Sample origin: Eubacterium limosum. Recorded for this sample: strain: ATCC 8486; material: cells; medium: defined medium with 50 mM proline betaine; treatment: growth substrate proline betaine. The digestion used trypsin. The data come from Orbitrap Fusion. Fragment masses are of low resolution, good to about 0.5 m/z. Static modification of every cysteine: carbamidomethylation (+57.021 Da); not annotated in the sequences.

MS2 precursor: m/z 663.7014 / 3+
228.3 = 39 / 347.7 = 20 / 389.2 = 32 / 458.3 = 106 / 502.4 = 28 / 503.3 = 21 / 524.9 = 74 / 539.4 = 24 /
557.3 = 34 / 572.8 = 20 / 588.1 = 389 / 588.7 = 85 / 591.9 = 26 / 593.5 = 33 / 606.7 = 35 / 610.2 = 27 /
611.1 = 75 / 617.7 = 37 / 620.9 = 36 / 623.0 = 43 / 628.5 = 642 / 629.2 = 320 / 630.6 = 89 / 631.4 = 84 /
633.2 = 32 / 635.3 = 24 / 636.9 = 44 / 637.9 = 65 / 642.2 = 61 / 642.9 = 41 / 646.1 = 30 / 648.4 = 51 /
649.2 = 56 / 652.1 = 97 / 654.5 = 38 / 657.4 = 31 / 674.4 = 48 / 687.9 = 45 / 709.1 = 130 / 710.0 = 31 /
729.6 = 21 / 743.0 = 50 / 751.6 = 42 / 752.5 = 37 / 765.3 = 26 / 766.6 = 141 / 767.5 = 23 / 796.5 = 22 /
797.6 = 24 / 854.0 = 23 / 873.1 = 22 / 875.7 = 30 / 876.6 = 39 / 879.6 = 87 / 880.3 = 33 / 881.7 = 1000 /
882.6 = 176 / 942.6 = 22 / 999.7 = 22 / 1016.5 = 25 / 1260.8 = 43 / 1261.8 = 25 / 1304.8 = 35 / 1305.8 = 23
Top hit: VKPYQIPDLGIAHVPEGR [firm, 99%]
Calculated monoisotopic mass: 1988.0843 Da | Error: -1.0 ppm | Share of listed intensity explained: 42% | Bond coverage: 9 of 17 | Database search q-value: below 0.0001 | Order taken from the database: V1-K2, P3-Y4, Q5-I6, P7-D8, L9-I11, P15-E16, G17-R18
Annotated peaks:
228.3 b2
458.3 y4
524.9 y10²⁺
557.3 y5
588.1 y16³⁺
630.6 y12²⁺ or y17³⁺
648.4 b12²⁺
729.6 b6
751.6 y14²⁺
765.3 y7
766.6 b14²⁺
879.6 b16²⁺
881.7 y16²⁺
1260.8 y12
1261.8 y12 M+1